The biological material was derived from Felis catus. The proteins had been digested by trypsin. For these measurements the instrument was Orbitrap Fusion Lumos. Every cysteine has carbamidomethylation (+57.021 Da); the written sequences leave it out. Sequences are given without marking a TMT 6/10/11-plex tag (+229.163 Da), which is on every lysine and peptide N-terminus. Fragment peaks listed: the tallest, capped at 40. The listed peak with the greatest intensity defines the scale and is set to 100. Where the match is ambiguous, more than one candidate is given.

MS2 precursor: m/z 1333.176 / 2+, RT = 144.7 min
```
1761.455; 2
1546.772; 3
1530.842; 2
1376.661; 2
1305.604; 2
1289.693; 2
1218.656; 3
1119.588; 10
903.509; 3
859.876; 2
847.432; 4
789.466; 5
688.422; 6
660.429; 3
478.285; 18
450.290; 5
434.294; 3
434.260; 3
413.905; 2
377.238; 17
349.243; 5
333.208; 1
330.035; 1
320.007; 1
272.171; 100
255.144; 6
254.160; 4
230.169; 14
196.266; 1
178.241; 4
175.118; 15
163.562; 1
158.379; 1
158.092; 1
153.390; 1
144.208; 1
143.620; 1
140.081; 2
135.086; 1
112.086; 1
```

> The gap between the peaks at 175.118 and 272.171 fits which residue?
The gap comes to 97.053. The residue that fits is proline (P), residue mass 97.053.

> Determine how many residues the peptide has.
Its length is 22 residues.

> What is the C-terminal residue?
Arginine, written R.

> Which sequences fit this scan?
1) FTPLTNTDVAAGLCQPYLSDPR [secure]

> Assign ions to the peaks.
112.086 imm(R-NH3); 158.092 y1-NH3; 175.118 y1; 230.169 tag ion; 254.160 y2-H2O; 255.144 y2-NH3; 272.171 y2; 349.243 a1; 377.238 b1; 450.290 a2; 478.285 b2; 660.429 a4; 688.422 b4; 789.466 b5; 847.432 y7; 903.509 b6; 1119.588 b8; 1218.656 b9; 1289.693 b10; 1376.661 y12; 1530.842 b13; 1546.772 y14